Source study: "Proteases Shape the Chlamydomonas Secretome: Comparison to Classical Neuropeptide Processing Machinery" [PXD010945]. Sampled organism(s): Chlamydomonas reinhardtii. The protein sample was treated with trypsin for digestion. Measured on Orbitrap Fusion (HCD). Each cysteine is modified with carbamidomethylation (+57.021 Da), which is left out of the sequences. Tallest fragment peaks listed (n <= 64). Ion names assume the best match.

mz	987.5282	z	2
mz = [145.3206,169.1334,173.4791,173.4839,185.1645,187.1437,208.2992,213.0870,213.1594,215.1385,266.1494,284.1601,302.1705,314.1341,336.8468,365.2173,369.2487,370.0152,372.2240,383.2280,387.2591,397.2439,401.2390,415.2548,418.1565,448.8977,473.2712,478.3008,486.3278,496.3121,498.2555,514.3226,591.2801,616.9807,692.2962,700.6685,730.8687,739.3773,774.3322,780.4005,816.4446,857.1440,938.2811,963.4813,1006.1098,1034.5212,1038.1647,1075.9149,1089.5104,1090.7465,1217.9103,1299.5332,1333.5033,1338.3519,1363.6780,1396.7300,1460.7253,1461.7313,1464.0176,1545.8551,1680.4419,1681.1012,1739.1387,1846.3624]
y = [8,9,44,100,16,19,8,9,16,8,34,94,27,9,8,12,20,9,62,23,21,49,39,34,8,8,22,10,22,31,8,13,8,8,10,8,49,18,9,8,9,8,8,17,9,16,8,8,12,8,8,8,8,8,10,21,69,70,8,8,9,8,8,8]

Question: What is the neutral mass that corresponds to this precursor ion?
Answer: Take the m/z, subtract 1.00728, multiply what remains by 2, and you get 1973.042 Da.

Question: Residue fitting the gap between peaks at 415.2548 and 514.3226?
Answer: Gap 99.0678: valine (V), residue mass 99.0684.

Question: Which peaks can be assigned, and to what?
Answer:
ion	m/z
IV-CO internal	185.1645
TI-CO internal	187.1437
PD internal	213.0870
IV internal	213.1594
TI internal	215.1385
b3-H2O	284.1601
b3	302.1705
PDT internal	314.1341
y4	372.2240
a4	387.2591
b4-H2O	397.2439
STIV internal	401.2390
b4	415.2548
y5	473.2712
a5	486.3278
b5-H2O	496.3121
PDTLA internal	498.2555
b5	514.3226
y14(2+)	730.8687
y15(2+)	780.4005
y8	816.4446
y9	963.4813
y10	1034.5212
y13	1363.6780
y14-CH4SO	1396.7300
y14	1460.7253
y14 iso1	1461.7313

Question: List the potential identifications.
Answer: LSTIVPDTLAM[Oxidation]ETLTPGAK (0.99)

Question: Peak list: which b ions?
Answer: b3, b4 and b5.